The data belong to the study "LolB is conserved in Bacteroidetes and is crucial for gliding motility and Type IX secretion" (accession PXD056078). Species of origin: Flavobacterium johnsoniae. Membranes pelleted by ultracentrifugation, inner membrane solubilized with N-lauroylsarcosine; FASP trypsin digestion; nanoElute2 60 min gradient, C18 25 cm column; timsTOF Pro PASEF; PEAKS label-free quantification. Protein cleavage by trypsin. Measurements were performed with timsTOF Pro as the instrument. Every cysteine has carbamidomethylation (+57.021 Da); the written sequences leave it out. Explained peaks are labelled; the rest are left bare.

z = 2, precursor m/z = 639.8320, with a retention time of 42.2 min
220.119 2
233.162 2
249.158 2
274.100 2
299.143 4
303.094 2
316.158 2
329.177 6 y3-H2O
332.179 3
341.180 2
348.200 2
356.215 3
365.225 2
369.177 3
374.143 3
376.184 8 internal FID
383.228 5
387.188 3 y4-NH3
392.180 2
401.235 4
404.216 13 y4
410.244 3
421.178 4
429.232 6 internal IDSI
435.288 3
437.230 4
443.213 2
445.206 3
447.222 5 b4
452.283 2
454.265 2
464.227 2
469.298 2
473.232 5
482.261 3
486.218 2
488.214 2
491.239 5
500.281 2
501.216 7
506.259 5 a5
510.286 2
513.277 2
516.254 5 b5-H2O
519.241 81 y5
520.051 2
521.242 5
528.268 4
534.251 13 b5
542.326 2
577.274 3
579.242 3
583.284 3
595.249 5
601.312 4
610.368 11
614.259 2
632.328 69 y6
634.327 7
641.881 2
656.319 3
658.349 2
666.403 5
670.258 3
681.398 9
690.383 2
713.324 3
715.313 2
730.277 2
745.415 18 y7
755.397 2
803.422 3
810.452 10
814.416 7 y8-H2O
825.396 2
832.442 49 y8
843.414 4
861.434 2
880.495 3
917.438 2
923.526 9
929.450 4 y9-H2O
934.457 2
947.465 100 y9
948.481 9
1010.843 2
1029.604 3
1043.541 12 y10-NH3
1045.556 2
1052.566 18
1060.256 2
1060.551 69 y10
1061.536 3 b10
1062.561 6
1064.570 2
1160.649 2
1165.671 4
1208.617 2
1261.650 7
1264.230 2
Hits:
1. AFIDSILN(deam)GEAK [0.99]
Formula: C57H91N13O20
Error: -0.7 ppm
Cleavages seen: 8 of 11
Protein match: Molybdate transport system ATP-binding protein (SAMN05444388_10432, A0A1M5M387)
Location: 16-27
Species: Flavobacterium johnsoniae
Order taken from the database: A1-F2, G9-E10, A11-K12